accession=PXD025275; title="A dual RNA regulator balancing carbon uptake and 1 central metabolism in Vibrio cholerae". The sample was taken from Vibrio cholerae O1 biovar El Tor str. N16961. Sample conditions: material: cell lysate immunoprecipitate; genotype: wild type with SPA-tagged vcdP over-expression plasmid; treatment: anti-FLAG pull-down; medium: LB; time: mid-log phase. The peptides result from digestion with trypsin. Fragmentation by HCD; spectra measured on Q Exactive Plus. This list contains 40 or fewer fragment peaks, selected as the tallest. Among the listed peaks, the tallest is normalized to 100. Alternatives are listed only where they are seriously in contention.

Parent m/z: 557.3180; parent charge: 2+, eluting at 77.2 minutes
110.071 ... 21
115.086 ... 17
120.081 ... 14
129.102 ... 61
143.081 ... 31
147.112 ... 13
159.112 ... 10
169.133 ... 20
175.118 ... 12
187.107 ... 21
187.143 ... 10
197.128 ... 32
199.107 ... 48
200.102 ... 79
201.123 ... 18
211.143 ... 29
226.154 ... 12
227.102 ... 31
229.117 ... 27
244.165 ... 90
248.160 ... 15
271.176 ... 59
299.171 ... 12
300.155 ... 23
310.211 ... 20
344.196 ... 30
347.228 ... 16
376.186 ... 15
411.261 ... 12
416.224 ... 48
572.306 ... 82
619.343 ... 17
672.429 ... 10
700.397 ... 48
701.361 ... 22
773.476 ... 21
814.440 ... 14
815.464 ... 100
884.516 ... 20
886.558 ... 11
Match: AAGVPVFIDPK
ID confidence: very strong, 99%
Other candidates: -
Explained intensity: 57%; Bonds covered: 6 of 10; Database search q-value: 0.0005; Protein: Bifunctional protein HldE (hldE, A5F5J2); Residues: 169-179; Precursor neutral mass: 1112.621 Da
Explained peaks:
m/z 147.112: y1
m/z 244.165: y2
m/z 619.343: y5
m/z 815.464: y7
m/z 143.081: b2
m/z 200.102: b3
m/z 299.171: b4
m/z 129.102: y1-H2O
m/z 226.154: y2-H2O
m/z 700.397: y6-H2O
m/z 115.086: a2
m/z 271.176: a4
m/z 344.196: int PVF
m/z 376.186: int FID
m/z 572.306: int PVFID
m/z 120.081: imm(F)